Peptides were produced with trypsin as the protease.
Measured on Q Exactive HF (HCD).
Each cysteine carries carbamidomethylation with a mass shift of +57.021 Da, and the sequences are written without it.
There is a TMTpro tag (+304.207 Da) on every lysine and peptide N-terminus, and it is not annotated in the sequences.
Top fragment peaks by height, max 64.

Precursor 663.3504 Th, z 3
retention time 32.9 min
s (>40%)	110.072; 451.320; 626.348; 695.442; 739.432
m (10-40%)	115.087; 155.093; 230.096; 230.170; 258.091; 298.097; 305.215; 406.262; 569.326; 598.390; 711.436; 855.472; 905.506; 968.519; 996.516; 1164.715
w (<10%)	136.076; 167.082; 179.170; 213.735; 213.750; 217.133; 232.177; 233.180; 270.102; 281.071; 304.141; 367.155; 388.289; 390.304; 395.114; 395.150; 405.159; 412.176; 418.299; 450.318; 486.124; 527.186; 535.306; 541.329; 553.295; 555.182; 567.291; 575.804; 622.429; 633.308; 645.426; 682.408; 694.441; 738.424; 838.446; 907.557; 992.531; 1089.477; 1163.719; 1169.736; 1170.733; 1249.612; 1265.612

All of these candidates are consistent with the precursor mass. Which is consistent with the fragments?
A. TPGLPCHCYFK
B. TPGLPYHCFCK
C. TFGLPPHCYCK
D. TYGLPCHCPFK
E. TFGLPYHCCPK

TYGLPCHCPFK (D). Matched fragment ions of the b and y series: 3 for A, 2 for B, 4 for C, 12 for D and 4 for E.

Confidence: very strong
Peak labels: 110.07: imm H, 136.08: imm Y, 230.10: internal-PC-CO, 258.09: internal-PC, 270.10: internal-CH-CO, 298.10: internal-CH, 305.22: intact tag, 395.15: internal-PCH, 405.16: internal-CPF, 406.26: b1, 451.32: y1, 541.33: a2, 555.18: internal-PCHC, 567.29: b7^2, 569.33: b2, 598.39: y2, 626.35: b3, 695.44: y3, 711.44: a4, 739.43: b4, 838.45: y4-NH3, 855.47: y4, 968.52: a6, 992.53: y5, 996.52: b6, 1249.61: y7